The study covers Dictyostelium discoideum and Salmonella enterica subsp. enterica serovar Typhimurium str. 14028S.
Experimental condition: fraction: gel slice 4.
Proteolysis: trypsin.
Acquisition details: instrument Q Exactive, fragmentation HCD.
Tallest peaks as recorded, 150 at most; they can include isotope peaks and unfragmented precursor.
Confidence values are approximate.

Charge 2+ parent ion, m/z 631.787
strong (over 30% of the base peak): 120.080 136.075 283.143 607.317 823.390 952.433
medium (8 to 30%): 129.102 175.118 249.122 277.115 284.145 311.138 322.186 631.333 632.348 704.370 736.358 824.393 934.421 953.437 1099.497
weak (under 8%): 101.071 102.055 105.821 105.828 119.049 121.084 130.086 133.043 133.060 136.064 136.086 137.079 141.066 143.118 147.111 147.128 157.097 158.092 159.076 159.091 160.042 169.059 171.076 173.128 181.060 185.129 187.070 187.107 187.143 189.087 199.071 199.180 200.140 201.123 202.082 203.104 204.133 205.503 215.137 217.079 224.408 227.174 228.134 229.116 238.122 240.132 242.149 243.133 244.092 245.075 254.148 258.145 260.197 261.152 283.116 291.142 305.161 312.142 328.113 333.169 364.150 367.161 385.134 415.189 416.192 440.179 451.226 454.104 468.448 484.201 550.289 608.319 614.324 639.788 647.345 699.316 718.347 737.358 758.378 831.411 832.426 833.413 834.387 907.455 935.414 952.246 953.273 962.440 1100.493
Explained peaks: 102.055 [E immonium] | 120.080 [F immonium] | 121.084 [F immonium 13C] | 129.102 [internal GV-CO] | 136.075 [Y immonium] | 137.079 [Y immonium 13C] | 157.097 [internal GV] | 158.092 [y1-NH3] | 159.076 [internal EG-CO] | 169.059 [internal EG-H2O] | 175.118 [y1] | 187.070 [internal EG] | 189.087 [internal ES-CO] | 199.071 [internal ES-H2O] | 201.123 [internal VE-CO] | 217.079 [internal ES] | 229.116 [internal VE] | 249.122 [internal FE-CO] | 277.115 [internal FE] | 283.143 [a2] | 284.145 [a2 13C] | 305.161 [y2-NH3] | 311.138 [b2] | 312.142 [b2 13C] | 322.186 [y2] | 364.150 [internal FES] | 440.179 [b3] | 451.226 [y3] | 607.317 [y5] | 608.319 [y5 13C] | 718.347 [y6-H2O] | 736.358 [y6] | 737.358 [y6 13C] | 823.390 [y7] | 824.393 [y7 13C] | 934.421 [y8-H2O] | 952.433 [y8] | 953.437 [y8 13C] | 1099.497 [y9] | 1100.493 [y9 13C]
Candidate sequences:
1. YFESEGVEFR, high
PTMs: none
Chemical formula: C58H79N13O19
Share of listed intensity explained: 79%
Backbone bonds with an ion: 8 of 9
Protein: Unclassified GTPase (DDB_G0294292, Q54AQ0)
Location: 233-242
Organism: Dictyostelium discoideum